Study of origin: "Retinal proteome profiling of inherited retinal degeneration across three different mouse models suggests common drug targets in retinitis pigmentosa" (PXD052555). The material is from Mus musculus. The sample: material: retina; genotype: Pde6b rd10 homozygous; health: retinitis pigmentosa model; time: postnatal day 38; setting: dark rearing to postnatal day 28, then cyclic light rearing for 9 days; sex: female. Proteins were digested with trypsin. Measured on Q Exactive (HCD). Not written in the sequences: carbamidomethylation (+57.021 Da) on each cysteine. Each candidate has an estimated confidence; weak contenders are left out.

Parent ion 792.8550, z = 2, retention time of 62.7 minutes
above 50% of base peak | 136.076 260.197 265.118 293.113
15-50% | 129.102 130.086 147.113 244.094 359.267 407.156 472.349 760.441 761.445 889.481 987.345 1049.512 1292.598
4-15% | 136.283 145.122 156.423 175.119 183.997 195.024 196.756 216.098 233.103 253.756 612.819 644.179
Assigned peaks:
y1 147.113
y2 260.197
y3 359.267
y4 472.349
y6 760.441
y7 889.481
y8 1049.512
y10 1292.598
b2 293.113
b3 407.156
y1-H2O 129.102
y1-NH3 130.086
a2 265.118
EN-CO internal 216.098
EN internal 244.094
imm. Y 136.076
Proposed peptide: YENECECQLVLK
Chance of being right: 0.99
Intensity explained: 81% | Bond coverage: 9 of 11 | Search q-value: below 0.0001 | Measured neutral mass: 1583.695 Da